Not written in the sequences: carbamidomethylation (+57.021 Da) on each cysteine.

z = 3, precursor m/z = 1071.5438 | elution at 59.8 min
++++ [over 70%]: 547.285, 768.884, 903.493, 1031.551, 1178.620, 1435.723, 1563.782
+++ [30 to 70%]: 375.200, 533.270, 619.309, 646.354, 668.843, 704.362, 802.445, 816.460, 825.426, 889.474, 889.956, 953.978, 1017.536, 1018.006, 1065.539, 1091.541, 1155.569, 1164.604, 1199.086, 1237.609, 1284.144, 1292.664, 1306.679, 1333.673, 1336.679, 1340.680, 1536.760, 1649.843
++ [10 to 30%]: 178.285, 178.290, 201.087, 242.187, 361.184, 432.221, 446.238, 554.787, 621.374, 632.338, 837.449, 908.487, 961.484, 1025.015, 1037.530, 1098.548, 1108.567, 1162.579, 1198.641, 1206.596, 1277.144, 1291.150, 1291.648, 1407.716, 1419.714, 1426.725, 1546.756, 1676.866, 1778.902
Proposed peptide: KHEIISEAEAEVAEIQEQFQSGLVTAGE(me)R
Certainty: 85%
Competing matches: nothing close
Modified residues: methylation on E28
Molecular formula: C138H222N38O50
Share of listed intensity explained: 73%
Protein: DNA-directed RNA polymerase subunit beta' (rpoC, P0A8T8)
Residues: 650-678
Taxon: Escherichia coli
Neutral mass: 3211.610 Da
Stretches of unproven order: K1-I5, S6-E7, G22-L23, G27-R29
Peak identities: 375.200 y3, 446.238 y4, 547.285 y5, 646.354 y6, 816.460 y8, 903.493 y9, 1031.551 y10, 1178.620 y11, 1306.679 y12, 1435.723 y13, 1563.782 y14, 1676.866 y15, 621.374 b5, 837.449 b7, 908.487 b8, 1037.530 b9, 1108.567 b10, 554.787 b10^2, 1237.609 b11, 619.309 b11^2, 1336.679 b12, 668.843 b12^2, 1407.716 b13, 704.362 b13^2, 1536.760 b14, 768.884 b14^2, 1649.843 b15, 825.426 b15^2, 953.978 b17^2, 1018.006 b18^2, 1091.541 b19^2, 1155.569 b20^2, 1199.086 b21^2, 1284.144 b23^2, 1333.673 b24^2, 1419.714 b26^2, 1546.756 y14-NH3, 1065.539 p-H2O^3, 201.087 int(EA)

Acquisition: Organism: Escherichia coli. The sample: fraction: peptide SEC fraction 6. The peptides result from digestion with trypsin. The mass spectrometer used was Orbitrap Fusion Lumos, with HCD as the fragmentation method.